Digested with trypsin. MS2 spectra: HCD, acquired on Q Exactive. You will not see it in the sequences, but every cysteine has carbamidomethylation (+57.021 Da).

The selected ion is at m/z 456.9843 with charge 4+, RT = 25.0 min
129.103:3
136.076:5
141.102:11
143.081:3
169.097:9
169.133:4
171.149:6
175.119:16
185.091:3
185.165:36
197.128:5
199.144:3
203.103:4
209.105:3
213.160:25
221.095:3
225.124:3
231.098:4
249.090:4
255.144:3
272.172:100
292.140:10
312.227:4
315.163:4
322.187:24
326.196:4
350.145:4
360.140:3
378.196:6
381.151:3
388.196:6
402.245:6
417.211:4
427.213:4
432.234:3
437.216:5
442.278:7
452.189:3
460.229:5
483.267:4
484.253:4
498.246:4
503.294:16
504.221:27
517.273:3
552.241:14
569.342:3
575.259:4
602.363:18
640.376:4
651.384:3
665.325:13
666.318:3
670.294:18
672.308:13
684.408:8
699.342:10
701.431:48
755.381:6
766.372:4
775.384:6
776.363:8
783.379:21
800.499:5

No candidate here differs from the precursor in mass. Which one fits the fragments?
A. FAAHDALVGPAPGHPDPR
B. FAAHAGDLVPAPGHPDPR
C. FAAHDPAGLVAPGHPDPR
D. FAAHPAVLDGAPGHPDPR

Option: B; peptide: FAAHAGDLVPAPGHPDPR.

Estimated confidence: 99%
Annotated peaks: y1 = 175.119; y2-NH3 = 255.144; y2 = 272.172; int(PGH) = 292.140; y9 3+ = 315.163; int(HPD) = 350.145; int(HAGD) = 381.151; y7 2+ = 388.196; b4 = 427.213; int(PAPGH) = 460.229; y4 = 484.253; b5 = 498.246; int(PGHPD) = 504.221; b7 = 670.294; a8 = 755.381; y7 = 775.384; b8 = 783.379